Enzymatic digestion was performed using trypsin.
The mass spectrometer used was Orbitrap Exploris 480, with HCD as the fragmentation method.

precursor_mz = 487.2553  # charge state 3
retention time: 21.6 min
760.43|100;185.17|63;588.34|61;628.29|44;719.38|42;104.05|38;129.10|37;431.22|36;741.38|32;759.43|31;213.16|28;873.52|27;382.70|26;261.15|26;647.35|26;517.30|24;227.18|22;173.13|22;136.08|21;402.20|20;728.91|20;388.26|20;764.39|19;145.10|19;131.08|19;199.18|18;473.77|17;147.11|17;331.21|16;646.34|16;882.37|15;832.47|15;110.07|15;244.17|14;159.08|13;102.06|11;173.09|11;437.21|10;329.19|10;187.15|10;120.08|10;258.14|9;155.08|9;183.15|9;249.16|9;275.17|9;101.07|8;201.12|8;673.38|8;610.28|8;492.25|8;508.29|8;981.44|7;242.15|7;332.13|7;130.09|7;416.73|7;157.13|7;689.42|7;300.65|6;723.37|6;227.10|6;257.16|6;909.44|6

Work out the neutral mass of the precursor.
1458.744 Da = 3 × (m/z − 1.00728).

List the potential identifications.
ASKDPELMAELQK [99%]

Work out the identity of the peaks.
588.34 y5
628.29 b6
719.38 y6
104.05 imm M
129.10 y1-H2O
741.38 b7
517.30 y4
402.20 b4
388.26 y3
131.08 a2
147.11 y1
832.47 y7
159.08 b2
102.06 imm E
258.14 y2-NH3
275.17 y2
101.07 imm Q
610.28 b6-H2O
332.13 int MAE
130.09 y1-NH3
723.37 b7-H2O
257.16 y2-H2O

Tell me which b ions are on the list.
b2, b4, b6 and b7.

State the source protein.
Conserved hypothetical archaeal protein (MMP1030, Q6LYG1, Methanococcus maripaludis), residues 71 to 83.

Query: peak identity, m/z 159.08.
You are looking at b2 at m/z 159.08, which corresponds to the first 2 residues (AS), charge 1+.